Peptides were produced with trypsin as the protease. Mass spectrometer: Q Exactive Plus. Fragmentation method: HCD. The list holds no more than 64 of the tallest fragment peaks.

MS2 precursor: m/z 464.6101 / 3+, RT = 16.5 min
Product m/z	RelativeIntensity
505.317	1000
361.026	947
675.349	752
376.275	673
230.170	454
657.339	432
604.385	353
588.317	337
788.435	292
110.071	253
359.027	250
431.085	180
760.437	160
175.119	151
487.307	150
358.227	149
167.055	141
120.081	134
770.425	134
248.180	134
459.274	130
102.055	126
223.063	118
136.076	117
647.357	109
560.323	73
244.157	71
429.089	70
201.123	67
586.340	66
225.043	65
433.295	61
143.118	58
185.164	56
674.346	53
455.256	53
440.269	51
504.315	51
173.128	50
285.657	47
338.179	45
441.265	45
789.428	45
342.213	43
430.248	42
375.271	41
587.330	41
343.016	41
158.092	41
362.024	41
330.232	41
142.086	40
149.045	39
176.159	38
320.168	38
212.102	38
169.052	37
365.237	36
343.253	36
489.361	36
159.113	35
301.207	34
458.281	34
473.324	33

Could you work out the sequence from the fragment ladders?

For the precursor at m/z 464.6101 in charge state 3+, the neutral mass is 1390.808 Da.

y series (read from the C-terminus; start 19.018, water plus a proton):
y1 376.275: +357.257 = K(+229.16)
y2 505.317: +129.042 = E
y3 604.385: +99.068 = V
MH+ exceeds the last y ion by 787.43, corresponding to unidentified residues

Take a proton (1.007) as the start and read the b series from the N-terminus:
b1 358.227: +357.220 = Q with the terminal +229.16
b2 459.274: +101.047 = T
b3 588.317: +129.043 = E
b4 675.349: +87.032 = S
b5 788.435: +113.086 = L/I
From the final b ion to the whole peptide (MH+ minus water): 585.37 = unidentified residues

The matched peptide reads [TMT6plex]-QTESLVEK[TMT6plex] and has a calculated mass of 1390.807 Da. Telling L from I takes more than these masses.

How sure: high, 99%
Peak annotations: 376.275 (y1), 505.317 (y2), 604.385 (y3), 358.227 (b1), 459.274 (b2), 588.317 (b3), 675.349 (b4), 788.435 (b5), 487.307 (y2-H2O), 244.157 (y2-H2O++), 441.265 (b2-H2O), 657.339 (b4-H2O), 770.425 (b5-H2O), 330.232 (a1), 560.323 (a3), 647.357 (a4), 760.437 (a5), 173.128 (internal SL-CO), 201.123 (internal SL), 102.055 (immonium E), 230.170 (tag ion)